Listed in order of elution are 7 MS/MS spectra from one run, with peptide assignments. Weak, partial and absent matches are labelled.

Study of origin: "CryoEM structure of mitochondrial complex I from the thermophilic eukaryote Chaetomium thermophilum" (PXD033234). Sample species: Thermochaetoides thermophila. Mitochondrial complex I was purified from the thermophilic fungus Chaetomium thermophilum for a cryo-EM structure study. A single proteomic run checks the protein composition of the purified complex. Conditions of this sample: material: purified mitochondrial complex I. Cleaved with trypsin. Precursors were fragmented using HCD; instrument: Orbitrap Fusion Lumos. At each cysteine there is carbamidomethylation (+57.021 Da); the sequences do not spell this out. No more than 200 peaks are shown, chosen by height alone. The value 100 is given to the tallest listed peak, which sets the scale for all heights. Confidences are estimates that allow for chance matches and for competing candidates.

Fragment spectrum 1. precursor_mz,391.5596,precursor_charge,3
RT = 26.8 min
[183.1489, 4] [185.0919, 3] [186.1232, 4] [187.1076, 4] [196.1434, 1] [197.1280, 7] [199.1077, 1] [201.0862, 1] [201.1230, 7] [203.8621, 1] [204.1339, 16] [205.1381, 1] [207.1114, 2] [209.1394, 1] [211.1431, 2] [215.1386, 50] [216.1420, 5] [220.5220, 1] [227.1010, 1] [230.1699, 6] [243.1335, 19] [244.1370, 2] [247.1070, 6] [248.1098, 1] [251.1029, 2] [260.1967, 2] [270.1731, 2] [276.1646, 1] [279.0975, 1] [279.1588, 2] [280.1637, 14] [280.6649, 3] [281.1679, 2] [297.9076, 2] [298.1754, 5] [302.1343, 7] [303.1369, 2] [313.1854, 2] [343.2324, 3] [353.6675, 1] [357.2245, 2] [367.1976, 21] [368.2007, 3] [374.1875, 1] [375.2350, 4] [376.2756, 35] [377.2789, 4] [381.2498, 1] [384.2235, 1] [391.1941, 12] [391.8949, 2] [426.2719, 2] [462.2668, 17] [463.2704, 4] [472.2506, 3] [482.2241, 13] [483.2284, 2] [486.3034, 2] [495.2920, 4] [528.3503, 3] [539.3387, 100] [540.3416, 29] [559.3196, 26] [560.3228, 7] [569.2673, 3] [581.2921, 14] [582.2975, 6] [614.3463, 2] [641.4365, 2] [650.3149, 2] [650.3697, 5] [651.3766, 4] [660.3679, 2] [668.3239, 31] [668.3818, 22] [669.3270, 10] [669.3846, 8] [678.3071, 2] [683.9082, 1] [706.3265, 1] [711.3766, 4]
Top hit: KSPLSTPSSLR
Probability: 90%
Other possibilities: none
Chemical formula: C50H89N15O17
Calculated mass: 1171.6561 Da
Observed mass: 1171.657 Da
Identified fragments: y5 = 559.3196 | y4 = 462.2668 | y5^2+ = 280.1637 | y5 isotope = 560.3228 | b5-H2O = 495.2920 | y3 = 375.2350 | y4 isotope = 463.2704 | y5^2+ isotope = 280.6649 | y3-H2O = 357.2245 | y6 = 660.3679 | b4 = 426.2719 | y5^2+ 2nd isotope = 281.1679 | b6 = 614.3463 | b3 = 313.1854 | b2-NH3 = 199.1077

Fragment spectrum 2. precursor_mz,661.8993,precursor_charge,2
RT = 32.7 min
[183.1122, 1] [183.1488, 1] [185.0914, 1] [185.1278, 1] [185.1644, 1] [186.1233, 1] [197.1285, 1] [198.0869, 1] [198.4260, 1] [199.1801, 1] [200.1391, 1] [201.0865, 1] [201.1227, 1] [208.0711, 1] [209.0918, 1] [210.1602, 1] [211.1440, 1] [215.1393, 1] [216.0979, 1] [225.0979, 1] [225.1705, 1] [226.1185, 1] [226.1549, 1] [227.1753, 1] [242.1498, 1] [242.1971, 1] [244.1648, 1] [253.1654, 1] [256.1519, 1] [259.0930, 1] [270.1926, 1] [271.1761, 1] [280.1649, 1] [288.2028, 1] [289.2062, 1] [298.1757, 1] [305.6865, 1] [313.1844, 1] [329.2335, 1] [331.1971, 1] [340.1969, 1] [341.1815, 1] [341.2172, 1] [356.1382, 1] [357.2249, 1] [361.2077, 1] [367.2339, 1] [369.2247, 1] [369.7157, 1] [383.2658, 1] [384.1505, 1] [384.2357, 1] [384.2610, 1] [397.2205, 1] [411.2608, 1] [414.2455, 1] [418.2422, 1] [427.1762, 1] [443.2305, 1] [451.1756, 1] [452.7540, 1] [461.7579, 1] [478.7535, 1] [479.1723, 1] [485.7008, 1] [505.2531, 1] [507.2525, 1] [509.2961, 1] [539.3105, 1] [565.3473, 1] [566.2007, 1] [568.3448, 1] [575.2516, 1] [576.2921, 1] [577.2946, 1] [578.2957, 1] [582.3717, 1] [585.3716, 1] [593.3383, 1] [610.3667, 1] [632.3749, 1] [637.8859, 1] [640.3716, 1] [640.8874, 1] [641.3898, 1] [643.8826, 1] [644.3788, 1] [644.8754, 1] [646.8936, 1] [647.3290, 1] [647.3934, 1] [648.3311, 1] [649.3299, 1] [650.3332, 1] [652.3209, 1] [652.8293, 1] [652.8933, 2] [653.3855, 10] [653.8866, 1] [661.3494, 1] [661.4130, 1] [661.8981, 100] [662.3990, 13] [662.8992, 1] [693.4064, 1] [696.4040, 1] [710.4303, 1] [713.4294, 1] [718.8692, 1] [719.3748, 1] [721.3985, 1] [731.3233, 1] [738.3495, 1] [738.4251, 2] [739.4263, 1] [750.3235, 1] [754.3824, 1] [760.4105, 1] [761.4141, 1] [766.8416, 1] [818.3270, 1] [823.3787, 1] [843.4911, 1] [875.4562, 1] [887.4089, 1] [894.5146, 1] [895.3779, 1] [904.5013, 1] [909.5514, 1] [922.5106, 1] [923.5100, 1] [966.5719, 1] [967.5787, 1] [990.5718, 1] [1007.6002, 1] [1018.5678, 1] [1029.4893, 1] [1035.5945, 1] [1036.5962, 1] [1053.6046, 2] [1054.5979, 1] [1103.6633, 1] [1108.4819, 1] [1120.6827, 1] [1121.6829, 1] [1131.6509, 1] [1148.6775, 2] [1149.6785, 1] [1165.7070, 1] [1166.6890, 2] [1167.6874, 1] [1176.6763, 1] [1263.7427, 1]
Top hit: RLSGPVQPSLLR
Probability: 99%
Other possibilities: none
Chemical formula: C58H103N19O16
Calculated mass: 1321.7830 Da
Observed mass: 1321.784 Da
Identified fragments: precursor^2+ = 661.8981 | precursor^2+ isotope = 662.3990 | precursor-NH3^2+ = 653.3855 | b7 = 738.4251 | b11 = 1148.6775 | precursor-H2O^2+ = 652.8933 | y10 = 1053.6046 | y11 = 1166.6890 | precursor-NH3^2+ isotope = 653.8866 | a11 = 1120.6827 | b10 = 1035.5945 | y5-NH3 = 568.3448 | b6 = 610.3667 | y5 = 585.3716 | a10 = 1007.6002 | y9 = 966.5719 | b9 = 922.5106 | y2-NH3 = 271.1761 | y8 = 909.5514 | b7-NH3 = 721.3985 | internal PSL = 298.1757 | b2-NH3 = 253.1654 | a7 = 710.4303 | b11 isotope = 1149.6785 | b9-H2O = 904.5013 | precursor^2+ 2nd isotope = 662.8992 | b4 = 414.2455 | b10-NH3 = 1018.5678 | b7^2+ = 369.7157 | y6 = 713.4294 | internal PSL-H2O = 280.1649 | y11 isotope = 1167.6874 | y3-NH3 = 384.2610 | b11-NH3 = 1131.6509 | b10 isotope = 1036.5962 | a11 isotope = 1121.6829 | y6-NH3 = 696.4040 | internal PS = 185.0914 | y2 = 288.2028 | b10-H2O^2+ = 509.2961 | a6 = 582.3717 | b9^2+ = 461.7579 | a9 = 894.5146 | b7 isotope = 739.4263 | y9 isotope = 967.5787 | a2 = 242.1971 | b6^2+ = 305.6865 | b6-NH3 = 593.3383 | internal LL-CO = 199.1801 | b4-NH3 = 397.2205 | internal PSLL = 411.2608 | b3 = 357.2249 | b2 = 270.1926 | b9 isotope = 923.5100 | internal QP = 226.1185 | b8^2+ = 418.2422 | internal LL = 227.1753 | internal LS = 201.1227 | b3-NH3 = 340.1969 | b9-H2O^2+ = 452.7540 | internal SGPV = 341.1815 | internal PV = 197.1285 | y2 isotope = 289.2062 | internal LS-H2O = 183.1122

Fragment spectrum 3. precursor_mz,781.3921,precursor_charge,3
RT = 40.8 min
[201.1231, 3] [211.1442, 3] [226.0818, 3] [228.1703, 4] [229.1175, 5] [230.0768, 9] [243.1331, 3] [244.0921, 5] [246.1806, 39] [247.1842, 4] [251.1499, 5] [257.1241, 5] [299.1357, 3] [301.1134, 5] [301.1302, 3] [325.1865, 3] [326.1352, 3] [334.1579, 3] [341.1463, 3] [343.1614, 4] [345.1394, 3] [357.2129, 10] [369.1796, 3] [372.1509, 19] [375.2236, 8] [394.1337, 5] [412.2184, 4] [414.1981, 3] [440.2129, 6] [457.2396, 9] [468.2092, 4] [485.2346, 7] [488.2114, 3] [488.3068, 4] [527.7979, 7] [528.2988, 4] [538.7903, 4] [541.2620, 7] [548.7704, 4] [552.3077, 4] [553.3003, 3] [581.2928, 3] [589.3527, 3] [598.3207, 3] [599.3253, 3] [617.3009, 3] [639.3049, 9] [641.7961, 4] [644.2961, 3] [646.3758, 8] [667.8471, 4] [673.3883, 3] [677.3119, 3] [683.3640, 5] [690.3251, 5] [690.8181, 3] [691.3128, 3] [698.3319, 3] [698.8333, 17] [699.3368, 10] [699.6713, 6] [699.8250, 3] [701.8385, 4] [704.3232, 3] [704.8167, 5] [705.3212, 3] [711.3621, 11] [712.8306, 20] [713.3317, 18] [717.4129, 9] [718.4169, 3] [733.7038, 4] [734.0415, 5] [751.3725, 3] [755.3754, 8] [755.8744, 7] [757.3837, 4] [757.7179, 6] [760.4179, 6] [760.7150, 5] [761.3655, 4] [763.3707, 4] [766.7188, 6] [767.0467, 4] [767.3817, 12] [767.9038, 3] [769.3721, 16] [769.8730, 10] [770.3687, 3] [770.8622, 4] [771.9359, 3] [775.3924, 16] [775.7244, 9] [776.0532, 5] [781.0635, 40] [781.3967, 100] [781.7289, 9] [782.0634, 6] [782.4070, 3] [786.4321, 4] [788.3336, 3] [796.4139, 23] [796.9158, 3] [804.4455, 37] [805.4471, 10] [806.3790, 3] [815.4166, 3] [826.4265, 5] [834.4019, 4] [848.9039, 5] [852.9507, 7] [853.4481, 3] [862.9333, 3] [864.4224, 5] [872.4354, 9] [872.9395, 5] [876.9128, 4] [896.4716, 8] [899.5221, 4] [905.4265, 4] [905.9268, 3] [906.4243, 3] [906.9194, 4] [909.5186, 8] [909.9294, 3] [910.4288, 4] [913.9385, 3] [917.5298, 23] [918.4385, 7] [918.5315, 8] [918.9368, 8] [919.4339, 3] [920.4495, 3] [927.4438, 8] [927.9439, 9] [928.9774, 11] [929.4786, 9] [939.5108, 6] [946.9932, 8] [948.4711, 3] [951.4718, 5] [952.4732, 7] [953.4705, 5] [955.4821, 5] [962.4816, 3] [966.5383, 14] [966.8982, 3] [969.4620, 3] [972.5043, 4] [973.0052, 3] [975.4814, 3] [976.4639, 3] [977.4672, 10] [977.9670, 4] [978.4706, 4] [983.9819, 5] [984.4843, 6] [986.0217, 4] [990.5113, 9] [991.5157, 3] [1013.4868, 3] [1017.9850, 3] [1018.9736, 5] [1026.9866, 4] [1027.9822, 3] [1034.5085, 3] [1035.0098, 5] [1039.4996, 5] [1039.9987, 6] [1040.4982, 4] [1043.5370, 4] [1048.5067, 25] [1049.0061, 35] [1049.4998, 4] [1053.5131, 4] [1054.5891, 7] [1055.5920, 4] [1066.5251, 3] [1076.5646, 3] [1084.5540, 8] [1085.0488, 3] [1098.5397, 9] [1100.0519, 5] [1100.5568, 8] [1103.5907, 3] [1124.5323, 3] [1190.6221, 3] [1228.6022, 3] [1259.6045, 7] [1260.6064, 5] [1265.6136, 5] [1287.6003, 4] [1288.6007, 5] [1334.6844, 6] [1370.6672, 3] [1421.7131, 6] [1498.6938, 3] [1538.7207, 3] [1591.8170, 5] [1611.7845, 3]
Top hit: SSSTSTSIGLSGSSHGPIFYLTR
Probability: 99%
Other possibilities: none
Chemical formula: C101H160N28O36
Calculated mass: 2341.1550 Da
Observed mass: 2341.154 Da
Identified fragments: y15^2+ = 796.4139 | precursor-H2O^3+ = 775.3924 | y8 = 966.5383 | y13^2+ = 711.3621 | b20^2+ = 977.4672 | y19^2+ = 990.5113 | precursor-H2O^3+ isotope = 775.7244 | y7 = 909.5186 | y21^2+ = 1084.5540 | y18^2+ = 946.9932 | y17^2+ = 896.4716 | y16^2+ = 852.9507 | y13 = 1421.7131 | y12 = 1334.6844 | precursor-H2O^3+ 2nd isotope = 776.0532 | y15 = 1591.8170 | b3-H2O = 244.0921 | y4 = 552.3077 | b20^2+ 2nd isotope = 978.4706 | y12^2+ = 667.8471 | b20^2+ isotope = 977.9670 | y9 = 1103.5907 | y15^2+ isotope = 796.9158 | b4-H2O = 345.1394 | y14^2+ = 767.9038 | y21^2+ isotope = 1085.0488 | y10 = 1190.6221 | y16^2+ isotope = 853.4481

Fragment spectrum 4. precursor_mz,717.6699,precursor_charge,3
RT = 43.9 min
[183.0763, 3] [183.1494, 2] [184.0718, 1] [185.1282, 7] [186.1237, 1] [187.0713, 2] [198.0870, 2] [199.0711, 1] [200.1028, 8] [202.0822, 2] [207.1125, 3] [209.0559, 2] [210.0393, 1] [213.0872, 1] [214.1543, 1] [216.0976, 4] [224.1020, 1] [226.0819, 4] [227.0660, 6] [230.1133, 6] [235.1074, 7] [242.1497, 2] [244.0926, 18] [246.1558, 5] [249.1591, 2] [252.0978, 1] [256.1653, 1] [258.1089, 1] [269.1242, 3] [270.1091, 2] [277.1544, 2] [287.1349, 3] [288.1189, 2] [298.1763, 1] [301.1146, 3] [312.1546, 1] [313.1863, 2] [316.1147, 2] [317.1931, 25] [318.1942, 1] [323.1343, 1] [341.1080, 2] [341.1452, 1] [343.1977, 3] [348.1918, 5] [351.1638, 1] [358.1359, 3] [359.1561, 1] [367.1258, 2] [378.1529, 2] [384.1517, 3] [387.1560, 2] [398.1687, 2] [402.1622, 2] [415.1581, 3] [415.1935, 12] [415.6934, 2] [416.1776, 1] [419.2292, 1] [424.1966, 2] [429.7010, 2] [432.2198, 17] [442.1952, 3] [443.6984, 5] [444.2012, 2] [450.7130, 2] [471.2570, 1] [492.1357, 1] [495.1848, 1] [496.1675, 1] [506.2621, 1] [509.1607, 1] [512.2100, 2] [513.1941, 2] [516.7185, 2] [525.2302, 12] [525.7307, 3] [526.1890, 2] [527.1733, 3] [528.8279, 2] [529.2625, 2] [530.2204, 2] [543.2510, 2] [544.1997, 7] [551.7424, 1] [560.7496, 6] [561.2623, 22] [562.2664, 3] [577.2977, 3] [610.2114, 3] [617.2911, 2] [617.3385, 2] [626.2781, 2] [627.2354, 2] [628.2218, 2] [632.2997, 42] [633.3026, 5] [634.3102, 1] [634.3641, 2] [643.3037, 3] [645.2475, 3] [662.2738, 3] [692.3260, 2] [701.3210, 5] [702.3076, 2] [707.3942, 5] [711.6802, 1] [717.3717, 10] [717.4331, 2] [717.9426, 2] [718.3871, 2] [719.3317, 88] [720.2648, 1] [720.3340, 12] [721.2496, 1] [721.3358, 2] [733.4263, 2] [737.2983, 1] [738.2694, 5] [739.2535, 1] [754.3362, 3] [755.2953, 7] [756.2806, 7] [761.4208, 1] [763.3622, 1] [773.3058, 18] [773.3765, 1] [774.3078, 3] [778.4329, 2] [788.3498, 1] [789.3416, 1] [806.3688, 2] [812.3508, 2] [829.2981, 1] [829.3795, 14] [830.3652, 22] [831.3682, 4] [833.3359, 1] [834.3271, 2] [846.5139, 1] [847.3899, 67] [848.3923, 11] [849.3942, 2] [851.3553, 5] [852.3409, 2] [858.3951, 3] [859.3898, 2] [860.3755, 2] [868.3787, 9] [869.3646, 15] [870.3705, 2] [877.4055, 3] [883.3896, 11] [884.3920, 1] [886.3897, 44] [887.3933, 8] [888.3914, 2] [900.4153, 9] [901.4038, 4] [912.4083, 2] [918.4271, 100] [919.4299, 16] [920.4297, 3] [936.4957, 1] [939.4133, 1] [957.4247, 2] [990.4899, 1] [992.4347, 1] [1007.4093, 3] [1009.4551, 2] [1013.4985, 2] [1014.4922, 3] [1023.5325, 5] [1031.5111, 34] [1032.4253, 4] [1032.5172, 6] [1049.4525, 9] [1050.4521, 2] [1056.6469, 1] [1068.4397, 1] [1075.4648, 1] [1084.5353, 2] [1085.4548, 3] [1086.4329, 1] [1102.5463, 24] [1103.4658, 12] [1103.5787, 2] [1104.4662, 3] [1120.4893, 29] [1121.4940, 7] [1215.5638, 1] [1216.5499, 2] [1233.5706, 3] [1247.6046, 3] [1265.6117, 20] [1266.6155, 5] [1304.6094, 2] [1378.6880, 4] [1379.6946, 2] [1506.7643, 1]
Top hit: DQNGETQIYAIAQSAEDAAR
Probability: 99%
Other possibilities: none
Chemical formula: C88H139N27O36
Calculated mass: 2149.9876 Da
Observed mass: 2149.988 Da
Identified fragments: y9 = 918.4271 | y7 = 719.3317 | y8 = 847.3899 | b8 = 886.3897 | y6 = 632.2997 | y10 = 1031.5111 | b10 = 1120.4893 | y3 = 317.1931 | y11 = 1102.5463 | y5 = 561.2623 | y8-NH3 = 830.3652 | y12 = 1265.6117 | b2 = 244.0926 | b7 = 773.3058 | y4 = 432.2198 | y9 isotope = 919.4299 | b8-NH3 = 869.3646 | y8-H2O = 829.3795 | y4-NH3 = 415.1935 | b10-NH3 = 1103.4658 | y7 isotope = 720.3340 | y8 isotope = 848.3923 | b9 = 1049.4525 | y9-H2O = 900.4153 | b8-H2O = 868.3787 | internal AQ = 200.1028 | b8 isotope = 887.3933 | b7-NH3 = 756.2806 | internal AI = 185.1282 | b10 isotope = 1121.4940 | internal YA = 235.1074 | b5 = 544.1997 | b7-H2O = 755.2953 | internal TQ = 230.1133 | b2-NH3 = 227.0660 | y10 isotope = 1032.5172 | y7-H2O = 701.3210 | y12 isotope = 1266.6155 | y6 isotope = 633.3026 | internal IYA = 348.1918 | y2 = 246.1558 | b2-H2O = 226.0819 | b9-NH3 = 1032.4253 | y13 = 1378.6880 | y9-NH3 = 901.4038 | y8-NH3 isotope = 831.3682 | a2 = 216.0976 | b6 = 645.2475 | b3 = 358.1359 | internal AQS = 287.1349 | b11 = 1233.5706 | b10-NH3 isotope = 1104.4662 | b7 isotope = 774.3078 | internal TQI = 343.1977 | internal NGE = 301.1146 | internal YA-CO = 207.1125 | b5-NH3 = 527.1733 | a8 = 858.3951 | y10-NH3 = 1014.4922 | y12-H2O = 1247.6046 | b4 = 415.1581 | y5 isotope = 562.2664 | y9 2nd isotope = 920.4297 | internal AQS-H2O = 269.1242 | y5-H2O = 543.2510 | b6-H2O = 627.2354 | y8^2+ = 424.1966 | internal IY = 277.1544 | internal GE = 187.0713 | internal AED = 316.1147 | b6-NH3 = 628.2218 | y10-H2O = 1013.4985 | y11-H2O = 1084.5353 | internal GET-H2O = 270.1091 | y7-NH3 = 702.3076 | y9-H2O^2+ = 450.7130 | internal IAQ = 313.1863 | b12 = 1304.6094 | b3-NH3 = 341.1080 | b8 2nd isotope = 888.3914 | internal IY-CO = 249.1591 | internal NGET = 402.1622 | b8-NH3 isotope = 870.3705 | y8 2nd isotope = 849.3942 | y7 2nd isotope = 721.3358 | internal QI = 242.1497 | b11-NH3 = 1216.5499 | internal GET = 288.1189 | y13 isotope = 1379.6946 | b5-H2O = 526.1890 | b9 isotope = 1050.4521 | internal YAIA = 419.2292 | b11-H2O = 1215.5638 | internal GETQ = 416.1776 | internal ETQ = 359.1561 | internal AIA = 256.1653 | y14 = 1506.7643 | y3 isotope = 318.1942 | internal TQIY = 506.2621 | y7-H2O^2+ = 351.1638 | internal QI-CO = 214.1543 | internal ETQ-H2O = 341.1452 | internal DAA = 258.1089 | y6 2nd isotope = 634.3102

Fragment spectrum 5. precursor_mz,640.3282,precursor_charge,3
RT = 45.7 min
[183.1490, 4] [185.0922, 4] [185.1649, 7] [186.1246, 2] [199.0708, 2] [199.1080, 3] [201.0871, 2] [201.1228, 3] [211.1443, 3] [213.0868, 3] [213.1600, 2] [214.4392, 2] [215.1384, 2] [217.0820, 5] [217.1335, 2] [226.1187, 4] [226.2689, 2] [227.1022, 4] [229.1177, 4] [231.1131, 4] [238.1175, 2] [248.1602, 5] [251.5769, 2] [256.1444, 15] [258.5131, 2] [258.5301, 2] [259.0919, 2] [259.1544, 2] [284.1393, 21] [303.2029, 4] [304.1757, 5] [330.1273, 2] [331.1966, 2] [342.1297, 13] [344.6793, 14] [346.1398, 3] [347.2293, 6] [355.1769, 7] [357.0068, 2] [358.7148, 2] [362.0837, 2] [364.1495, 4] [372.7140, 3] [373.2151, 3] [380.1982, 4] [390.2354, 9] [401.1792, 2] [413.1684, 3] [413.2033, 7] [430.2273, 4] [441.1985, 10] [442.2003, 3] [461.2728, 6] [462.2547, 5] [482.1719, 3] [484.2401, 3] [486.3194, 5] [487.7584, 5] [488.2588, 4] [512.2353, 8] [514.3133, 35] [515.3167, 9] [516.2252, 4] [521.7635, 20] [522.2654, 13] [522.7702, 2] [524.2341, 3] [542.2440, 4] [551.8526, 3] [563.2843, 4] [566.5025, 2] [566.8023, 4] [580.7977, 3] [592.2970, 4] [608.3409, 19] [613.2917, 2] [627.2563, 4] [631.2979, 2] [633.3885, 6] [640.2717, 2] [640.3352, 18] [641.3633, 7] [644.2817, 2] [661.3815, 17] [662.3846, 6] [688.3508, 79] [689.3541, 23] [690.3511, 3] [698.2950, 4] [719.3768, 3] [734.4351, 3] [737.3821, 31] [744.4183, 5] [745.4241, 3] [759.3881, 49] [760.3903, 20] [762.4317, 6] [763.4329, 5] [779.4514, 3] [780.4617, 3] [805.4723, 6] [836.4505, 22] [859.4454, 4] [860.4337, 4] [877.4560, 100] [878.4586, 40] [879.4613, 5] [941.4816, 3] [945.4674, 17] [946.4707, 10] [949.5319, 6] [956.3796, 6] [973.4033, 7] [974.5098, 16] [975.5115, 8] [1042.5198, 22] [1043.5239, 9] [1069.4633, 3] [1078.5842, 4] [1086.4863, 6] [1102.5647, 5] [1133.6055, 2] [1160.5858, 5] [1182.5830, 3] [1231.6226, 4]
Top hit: RFPIFTDPWAPEDVTK
Probability: 99%
Other possibilities: none
Chemical formula: C91H131N21O25
Calculated mass: 1917.9625 Da
Observed mass: 1917.963 Da
Identified fragments: b7 = 877.4560 | y6 = 688.3508 | y7 = 759.3881 | b7 isotope = 878.4586 | b4 = 514.3133 | y6 isotope = 689.3541 | y9 = 1042.5198 | internal PW = 284.1393 | y9^2+ = 521.7635 | y7 isotope = 760.3903 | b5 = 661.3815 | y8 = 945.4674 | b8 = 974.5098 | internal PW-CO = 256.1444 | y6^2+ = 344.6793 | y9^2+ isotope = 522.2654 | internal PED = 342.1297 | internal PEDV = 441.1985 | y8 isotope = 946.4707 | b4 isotope = 515.3167 | y9 isotope = 1043.5239 | b8 isotope = 975.5115 | internal PWA = 355.1769 | b6 = 762.4317 | y3 = 347.2293 | a5 = 633.3885 | b5 isotope = 662.3846 | y4 = 462.2547 | b8^2+ = 487.7584 | b6-H2O = 744.4183 | b9 = 1160.5858 | internal TD = 217.0820 | b6 isotope = 763.4329 | y2 = 248.1602 | a4 = 486.3194 | b2 = 304.1757 | b7 2nd isotope = 879.4613 | b10 = 1231.6226 | b8^2+ isotope = 488.2588 | internal PE = 227.1022 | b7-H2O^2+ = 430.2273 | internal DP-CO = 185.0922 | b7-NH3 = 860.4337 | internal FTD = 364.1495 | internal PEDVT = 542.2440 | b7-H2O = 859.4454 | y7^2+ = 380.1982 | internal PI-CO = 183.1490 | b6-H2O^2+ = 372.7140 | internal APED = 413.1684 | b6-H2O isotope = 745.4241 | internal FTD-H2O = 346.1398 | b9^2+ = 580.7977 | internal PE-CO = 199.1080 | internal PI = 211.1443 | b6-H2O^2+ isotope = 373.2151 | internal DP = 213.0868 | internal PEDV isotope = 442.2003 | a6 = 734.4351 | y6 2nd isotope = 690.3511 | internal VT = 201.1228 | y9^2+ 2nd isotope = 522.7702 | b5^2+ = 331.1966 | internal TD-H2O = 199.0708

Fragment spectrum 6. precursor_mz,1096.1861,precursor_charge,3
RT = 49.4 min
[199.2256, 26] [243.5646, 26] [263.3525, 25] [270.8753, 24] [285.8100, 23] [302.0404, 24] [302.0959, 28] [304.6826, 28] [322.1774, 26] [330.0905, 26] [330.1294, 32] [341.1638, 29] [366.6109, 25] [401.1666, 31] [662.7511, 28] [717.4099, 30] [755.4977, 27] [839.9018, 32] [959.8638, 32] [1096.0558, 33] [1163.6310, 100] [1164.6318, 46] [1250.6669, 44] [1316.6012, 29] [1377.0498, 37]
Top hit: VDDAIYELDSTMQAGNQNASPSYVLSQIEK
Probability: 60%
Other possibilities: none
Observed mass: 3285.536 Da
Identified fragments: y10 = 1163.6310 | y10 isotope = 1164.6318 | y11 = 1250.6669 | b3 = 330.1294 | b4 = 401.1666 | y6 = 717.4099 | internal DDA = 302.0959

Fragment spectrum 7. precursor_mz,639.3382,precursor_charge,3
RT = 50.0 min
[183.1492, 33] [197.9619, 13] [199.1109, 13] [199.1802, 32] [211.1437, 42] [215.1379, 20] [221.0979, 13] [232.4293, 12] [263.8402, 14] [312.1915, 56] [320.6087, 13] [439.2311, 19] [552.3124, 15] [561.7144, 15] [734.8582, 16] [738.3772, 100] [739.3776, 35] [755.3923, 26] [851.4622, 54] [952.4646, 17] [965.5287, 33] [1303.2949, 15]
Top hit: TTGITETTFIIGELTYR
Probability: 90%
Other possibilities: none
Chemical formula: C86H138N20O29
Calculated mass: 1914.9939 Da
Observed mass: 1914.993 Da
Identified fragments: y6 = 738.3772 | y7 = 851.4622 | y6 isotope = 739.3776 | y3 = 439.2311 | b9 = 952.4646 | y4 = 552.3124